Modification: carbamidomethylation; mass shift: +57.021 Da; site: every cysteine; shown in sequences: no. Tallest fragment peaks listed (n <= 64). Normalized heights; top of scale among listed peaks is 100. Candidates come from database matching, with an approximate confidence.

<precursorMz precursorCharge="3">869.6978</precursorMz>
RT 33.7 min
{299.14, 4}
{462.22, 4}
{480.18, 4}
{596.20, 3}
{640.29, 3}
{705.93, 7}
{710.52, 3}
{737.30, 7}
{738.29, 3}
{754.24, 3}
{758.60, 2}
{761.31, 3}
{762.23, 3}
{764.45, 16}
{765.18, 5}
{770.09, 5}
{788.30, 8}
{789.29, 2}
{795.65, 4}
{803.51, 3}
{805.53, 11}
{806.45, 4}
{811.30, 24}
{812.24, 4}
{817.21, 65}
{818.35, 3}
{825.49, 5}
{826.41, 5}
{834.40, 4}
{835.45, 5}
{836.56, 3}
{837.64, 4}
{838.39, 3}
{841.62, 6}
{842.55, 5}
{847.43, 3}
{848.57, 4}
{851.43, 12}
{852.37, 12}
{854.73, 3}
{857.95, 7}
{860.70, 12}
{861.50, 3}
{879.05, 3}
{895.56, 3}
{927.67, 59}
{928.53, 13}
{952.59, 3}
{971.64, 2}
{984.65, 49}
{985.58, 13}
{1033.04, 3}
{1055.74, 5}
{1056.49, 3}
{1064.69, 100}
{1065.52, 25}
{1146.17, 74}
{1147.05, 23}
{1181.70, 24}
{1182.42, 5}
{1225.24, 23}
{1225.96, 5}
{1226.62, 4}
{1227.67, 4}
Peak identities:
705.93,y11++
770.09,y12++ +Q
835.45,y13++ +M
879.05,y14++ +S
927.67,y15++ +P
984.65,y16++ +N
1064.69,y17++ +C
1146.17,y18++ +Y
1181.70,y19++ +A
788.30,y19+++
1225.24,y20++ +S
817.21,y20+++
480.18,b5
640.29,b6 +C
754.24,b7 +N
851.43,b8 +P
299.14,b4-H2O
462.22,b5-H2O
737.30,b7-NH3
738.29,b7-NH3 13C
Proposed peptide: SASAYCNPSMQAEM[Oxidation]HMEQSLYR [0.60]; else SASAYCNPSMQAEMHM[Oxidation]EQSLYR [0.35]
The fragments leave the site open.
Precursor neutral mass: 2606.072 Da

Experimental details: Sample conditions: run type: standard; material: synthetic tryptic peptide pool. Mass spectrometer Orbitrap Fusion ETD, fragmentation CID. MS2 resolution: low (0.5 m/z tolerance). Origin: chemical peptide synthesis.